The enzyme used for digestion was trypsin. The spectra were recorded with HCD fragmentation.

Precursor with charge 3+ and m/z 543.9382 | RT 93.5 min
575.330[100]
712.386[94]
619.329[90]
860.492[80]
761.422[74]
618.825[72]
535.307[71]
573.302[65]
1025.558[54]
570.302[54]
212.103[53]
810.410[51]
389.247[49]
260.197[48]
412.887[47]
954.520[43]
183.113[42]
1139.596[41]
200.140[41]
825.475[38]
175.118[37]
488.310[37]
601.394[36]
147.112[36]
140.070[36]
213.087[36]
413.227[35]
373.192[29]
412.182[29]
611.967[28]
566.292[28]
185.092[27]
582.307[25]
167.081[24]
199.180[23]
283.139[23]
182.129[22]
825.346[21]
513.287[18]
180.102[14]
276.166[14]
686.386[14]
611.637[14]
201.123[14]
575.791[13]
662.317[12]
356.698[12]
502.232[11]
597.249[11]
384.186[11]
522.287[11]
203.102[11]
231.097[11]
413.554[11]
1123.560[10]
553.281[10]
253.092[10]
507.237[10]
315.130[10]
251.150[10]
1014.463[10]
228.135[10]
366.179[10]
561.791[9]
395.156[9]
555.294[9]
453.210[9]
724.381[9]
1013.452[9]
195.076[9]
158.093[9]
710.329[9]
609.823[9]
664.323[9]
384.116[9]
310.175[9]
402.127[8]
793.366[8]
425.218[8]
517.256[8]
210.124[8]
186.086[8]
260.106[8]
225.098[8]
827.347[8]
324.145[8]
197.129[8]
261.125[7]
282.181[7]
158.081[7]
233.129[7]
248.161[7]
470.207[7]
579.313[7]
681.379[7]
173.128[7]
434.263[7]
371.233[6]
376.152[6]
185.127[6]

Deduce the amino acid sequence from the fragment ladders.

The precursor sits at m/z 543.9382 with charge 3+, so the neutral mass is 1628.793 Da.

y ladder, starting at 19.018 for water plus a proton, read from the C-terminus:
y1 175.118: +156.100 = R
y2 276.166: +101.048 = T
y3 389.247: +113.081 = L/I
y4 575.330: +186.083 = W
y5 712.386: +137.056 = H
y6 825.475: +113.089 = L/I
y7 954.520: +129.045 = E
y8 1025.558: +71.038 = A
y9 1139.596: +114.038 = N
From the last y ion to the intact peptide (MH+): 490.20 = an unassigned stretch

Reading, N- to C-terminus: (490.20 Da)NAELHWLTR (unresolved stretches are given as masses). Leu and Ile weigh the same, so both are written L.

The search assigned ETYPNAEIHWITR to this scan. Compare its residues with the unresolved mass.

490.20 = ETYP (calculated 490.206)
Its calculated mass is 1628.795 Da, and the precursor gives 1628.793.

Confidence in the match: confident
Fragment matches: 158.09 = y1-NH3+ | 175.12 = y1+ | 203.10 = a2+ | 213.09 = b2-H2O+ | 231.10 = b2+ | 276.17 = y2+ | 283.14 = internal PNA | 315.13 = internal NAE | 356.70 = y5++ | 371.23 = y3-H2O+ | 376.15 = b3-H2O+ | 389.25 = y3+ | 412.18 = internal PNAE | 412.89 = y10+++ | 513.29 = y8++ | 561.79 = y9-NH3++ | 570.30 = y9++ | 575.33 = y4+ | 609.82 = y10-H2O++ | 618.83 = y10++ | 619.33 = y10++ iso1 | 712.39 = y5+ | 825.48 = y6+ | 954.52 = y7+ | 1025.56 = y8+ | 1139.60 = y9+